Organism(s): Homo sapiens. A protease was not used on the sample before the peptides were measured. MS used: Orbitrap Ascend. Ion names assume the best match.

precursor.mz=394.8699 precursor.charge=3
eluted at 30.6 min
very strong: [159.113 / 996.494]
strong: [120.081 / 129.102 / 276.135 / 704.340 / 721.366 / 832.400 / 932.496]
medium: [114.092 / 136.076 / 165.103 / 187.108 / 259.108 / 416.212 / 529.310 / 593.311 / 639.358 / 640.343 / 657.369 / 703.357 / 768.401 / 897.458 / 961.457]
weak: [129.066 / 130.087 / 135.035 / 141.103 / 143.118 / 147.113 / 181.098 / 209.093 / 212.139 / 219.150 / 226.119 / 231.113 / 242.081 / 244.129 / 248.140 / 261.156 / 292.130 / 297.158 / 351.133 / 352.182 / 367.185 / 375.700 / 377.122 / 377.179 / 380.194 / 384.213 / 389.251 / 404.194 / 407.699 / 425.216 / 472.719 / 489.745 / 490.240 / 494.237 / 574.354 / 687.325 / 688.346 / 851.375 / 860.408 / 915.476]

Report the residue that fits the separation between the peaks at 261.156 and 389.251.
The difference is 128.095, which corresponds to lysine (K), residue mass 128.095.

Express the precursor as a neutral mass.
In daltons, 1181.588, from (m/z − 1.00728) × 3.

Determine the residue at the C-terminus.
K, lysine.

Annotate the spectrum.
a2 = 159.113 | y8 = 996.494 | imm F = 120.081 | y7-NH3 = 832.400 | y1-H2O = 129.102 | int FQ = 276.135 | y6 = 721.366 | y8-CH4SO = 932.496 | y6-NH3 = 704.340 | y5 = 593.311 | y6-CH4SO = 657.369 | y5-CH4SO = 529.310 | b2 = 187.108 | y2 = 261.156 | y1-NH3 = 130.087 | y1 = 147.113 | y2-NH3 = 244.129 | y7(2+) = 425.216 | y3 = 389.251 | y8-NH3(2+) = 490.240 | int FQQ = 404.194 | int FQ-CO = 248.140 | y5(2+) = 297.158

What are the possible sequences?
1. SVFQQGM[Oxidation]KNK [99%]

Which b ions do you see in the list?
b2.

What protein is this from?
Sodium/potassium-transporting ATPase subunit alpha-1 (ATP1A1, P05023), residues 943 to 952 (not unique: other genes encoding it, 2).